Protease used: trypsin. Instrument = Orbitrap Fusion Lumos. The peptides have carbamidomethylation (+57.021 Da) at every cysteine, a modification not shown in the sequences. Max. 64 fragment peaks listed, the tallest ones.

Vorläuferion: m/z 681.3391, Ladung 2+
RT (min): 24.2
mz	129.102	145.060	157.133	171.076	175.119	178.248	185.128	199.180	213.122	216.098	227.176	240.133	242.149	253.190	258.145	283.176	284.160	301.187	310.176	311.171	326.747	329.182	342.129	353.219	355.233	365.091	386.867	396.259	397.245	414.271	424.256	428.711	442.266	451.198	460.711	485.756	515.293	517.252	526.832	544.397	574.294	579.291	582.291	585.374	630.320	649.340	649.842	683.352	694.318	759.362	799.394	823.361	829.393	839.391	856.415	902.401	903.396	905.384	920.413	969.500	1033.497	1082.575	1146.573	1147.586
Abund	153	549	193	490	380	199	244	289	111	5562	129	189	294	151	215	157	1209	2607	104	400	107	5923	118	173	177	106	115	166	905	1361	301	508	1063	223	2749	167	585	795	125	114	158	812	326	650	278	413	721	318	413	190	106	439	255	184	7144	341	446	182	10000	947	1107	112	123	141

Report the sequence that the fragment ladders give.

The precursor at m/z 681.3391, charge 2+, has a neutral mass of 1360.664 Da.

y-ion series, C-terminus onward, starting at 19.018 (water plus a proton):
y1 175.119: +156.101 = R
y3 451.198: +276.079 = a gap that may be E + M(+15.99) (this step gives no order)
y4 579.291: +128.093 = K
y5 694.318: +115.027 = D
y6 823.361: +129.043 = E
y7 920.413: +97.052 = P
y8 1033.497: +113.084 = L/I
y9 1146.573: +113.076 = L/I
Final y -> MH+: 215.10 = a gap that may be N + T, or Q + S (this step gives no order)

b ions read from the N-terminal end; the starting point is a proton (1.007):
b2 145.060: +144.053 = a gap that may be G + S (this step gives no order)
b3 216.098: +71.038 = A
b4 329.182: +113.084 = L/I
b5 442.266: +113.084 = L/I

These steps get as far as <144.053>ALLPEDK<276.079>R, leaving the gaps open. Any L could be I.

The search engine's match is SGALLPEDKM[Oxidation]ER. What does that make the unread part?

144.053 = SG (calculated 144.053)
276.079 = M[Oxidation]E (calculated 276.078)
The peptide's calculated mass is 1360.666 Da.

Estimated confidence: almost certain, 99%
Marked peaks: y7 (920.413), y7-CH4SO (856.415), b4 (329.182), b3 (216.098), y7^2 (460.711), a4 (301.187), a5 (414.271), y8 (1033.497), b5 (442.266), y8-CH4SO (969.500), y4 (579.291), y8^2 (517.252), y4-CH4SO (515.293), b2 (145.060), y7-CH4SO^2 (428.711), y6 (823.361), prec-CH4SO^2 (649.340), y5 (694.318), b4-H2O (311.171), y1 (175.119), y7-H2O (902.401), b5-H2O (424.256), int GAL (242.149), int LL-CO (199.180), y5-CH4SO (630.320), int AL (185.128), y3 (451.198), int AL-CO (157.133), y6-CH4SO (759.362), int GALL (355.233), y9 isotope (1147.586), int LL (227.176), y9 (1146.573), int PED (342.129), y9-CH4SO (1082.575)